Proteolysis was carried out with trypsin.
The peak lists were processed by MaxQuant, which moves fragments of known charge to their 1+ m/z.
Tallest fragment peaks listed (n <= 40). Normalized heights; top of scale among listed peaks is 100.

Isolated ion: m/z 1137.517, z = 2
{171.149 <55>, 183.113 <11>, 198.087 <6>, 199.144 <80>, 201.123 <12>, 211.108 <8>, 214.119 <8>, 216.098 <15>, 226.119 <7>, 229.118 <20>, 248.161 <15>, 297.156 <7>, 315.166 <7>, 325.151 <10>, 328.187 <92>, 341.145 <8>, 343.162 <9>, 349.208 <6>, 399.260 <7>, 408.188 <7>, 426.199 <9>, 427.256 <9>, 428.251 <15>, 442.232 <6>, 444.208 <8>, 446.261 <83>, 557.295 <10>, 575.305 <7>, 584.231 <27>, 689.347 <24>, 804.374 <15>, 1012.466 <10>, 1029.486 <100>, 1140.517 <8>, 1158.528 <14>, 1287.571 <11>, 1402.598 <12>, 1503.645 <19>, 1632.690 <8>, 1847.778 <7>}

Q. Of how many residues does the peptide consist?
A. A total of 20 residues.

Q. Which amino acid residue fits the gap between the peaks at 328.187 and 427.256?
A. A residue mass of 99.068, that of valine (V), matches the observed gap of 99.069.

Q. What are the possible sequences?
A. VVEVNTETDEEPQDNEPTTK (secure, 99%)

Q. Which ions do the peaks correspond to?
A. a2 171.149 | internal NT-H2O 198.087 | b2 199.144 | internal VE-CO 201.123 | internal VE-H2O 211.108 | internal VN 214.119 | internal NT 216.098 | internal PQ 226.119 | internal VE 229.118 | y2 248.161 | internal VNT-H2O 297.156 | internal VNT 315.166 | internal EVN-H2O 325.151 | b3 328.187 | internal PQD 341.145 | internal EVN 343.162 | y3 349.208 | a4 399.260 | b4 427.256 | y4-H2O 428.251 | internal VEVN 442.232 | internal EVNT 444.208 | y4 446.261 | y5-H2O 557.295 | y5 575.305 | internal PQDNE 584.231 | y6 689.347 | y7 804.374 | y9-NH3 1012.466 | y9 1029.486 | y10-H2O 1140.517 | y10 1158.528 | y11 1287.571 | y12 1402.598 | y13 1503.645 | y14 1632.690 | y16 1847.778

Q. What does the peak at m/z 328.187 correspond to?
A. The peak at m/z 328.187 belongs to b3, i.e. the first 3 residues (VVE), charge 1+.

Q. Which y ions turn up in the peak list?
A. y2, y3, y4, y5, y6, y7, y9, y10, y11, y12, y13, y14 and y16.